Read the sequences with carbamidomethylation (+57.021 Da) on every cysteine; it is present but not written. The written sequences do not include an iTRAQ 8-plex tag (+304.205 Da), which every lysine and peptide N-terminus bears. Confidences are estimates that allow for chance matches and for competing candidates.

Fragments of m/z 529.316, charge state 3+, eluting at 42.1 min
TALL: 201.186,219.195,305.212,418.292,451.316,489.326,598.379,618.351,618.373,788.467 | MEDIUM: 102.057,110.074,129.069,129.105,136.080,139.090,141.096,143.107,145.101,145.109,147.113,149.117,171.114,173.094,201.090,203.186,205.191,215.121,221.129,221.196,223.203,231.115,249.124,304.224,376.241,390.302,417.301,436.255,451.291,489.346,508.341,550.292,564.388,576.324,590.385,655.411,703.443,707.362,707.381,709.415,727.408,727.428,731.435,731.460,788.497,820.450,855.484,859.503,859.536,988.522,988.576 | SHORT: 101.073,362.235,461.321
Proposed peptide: LAELGAEFK
Estimated confidence: 99%
Monoisotopic mass: 1584.9337 Da
Intensity explained: 50%
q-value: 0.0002
From protein: Bis(monoacylglycero)phosphate synthase CLN5 (GGH, A0ABI7WJW9)
Precursor neutral mass: 1584.926 Da
Stretches of unproven order: none
Fragment annotation: y1 = 451.316; y2 = 598.379; y3 = 727.428; y5 = 855.484; b1 = 418.292; b2 = 489.326; b3 = 618.373; b4 = 731.460; b5 = 788.497; b6 = 859.503; b7 = 988.576; y3-H2O = 709.415; y8-NH3²⁺ = 576.324; a1 = 390.302; a3 = 590.385; int. LG = 171.114; cleaved tag = 305.212

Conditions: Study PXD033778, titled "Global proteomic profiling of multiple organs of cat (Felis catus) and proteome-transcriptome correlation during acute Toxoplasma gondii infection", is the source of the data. Sample from Felis catus. Recorded for this sample: time: 7 days post-infection. Enzyme used for proteolysis: trypsin. The experiment used TripleTOF 5600 as its mass spectrometer.